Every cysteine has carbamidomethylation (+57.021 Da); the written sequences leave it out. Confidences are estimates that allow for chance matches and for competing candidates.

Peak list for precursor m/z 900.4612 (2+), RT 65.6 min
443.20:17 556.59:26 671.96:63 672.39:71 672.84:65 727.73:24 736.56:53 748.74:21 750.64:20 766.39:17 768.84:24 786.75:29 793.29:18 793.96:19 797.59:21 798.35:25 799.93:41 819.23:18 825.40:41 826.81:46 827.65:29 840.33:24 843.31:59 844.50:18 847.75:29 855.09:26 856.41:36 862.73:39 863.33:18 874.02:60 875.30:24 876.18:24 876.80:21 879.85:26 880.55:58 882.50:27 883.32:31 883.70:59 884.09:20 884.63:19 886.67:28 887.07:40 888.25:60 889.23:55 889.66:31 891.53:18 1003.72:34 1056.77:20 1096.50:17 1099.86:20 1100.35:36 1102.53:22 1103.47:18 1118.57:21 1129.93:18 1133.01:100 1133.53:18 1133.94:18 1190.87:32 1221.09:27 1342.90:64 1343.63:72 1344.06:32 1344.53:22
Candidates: {"DTLGAPLGDAYGLLMHR": "probable, 90%"}
Formula: C79H126N22O24S; Precursor mass error: +2.4 ppm; Share of listed intensity explained: 19%; Bonds covered: 6 of 16; Measured neutral mass: 1798.908 Da; Residues whose order the peaks leave open: T2-A5, P6-L7, G8-A10, Y11-L13, M15-R17
Annotated peaks:
443.20	y3
556.59	y4
671.96	y12^2
843.31	y16^2
889.66	y7
891.53	precursor-H2O^2
1056.77	b11-H2O
1133.01	y10
1342.90	y12

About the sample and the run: Source species: Arabidopsis thaliana. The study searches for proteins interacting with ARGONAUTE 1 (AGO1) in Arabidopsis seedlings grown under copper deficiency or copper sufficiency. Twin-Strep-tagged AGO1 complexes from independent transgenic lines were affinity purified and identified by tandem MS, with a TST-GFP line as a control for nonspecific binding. Conditions of this sample: strain: Col-0; material: seedlings; time: 12 days growth; extract: Strep-Tactin affinity purification of TST-AGO1 complexes. The digestion used trypsin. How were the spectra acquired? On Orbitrap Fusion, using CID. Expect fragment mass errors of up to 0.5 m/z.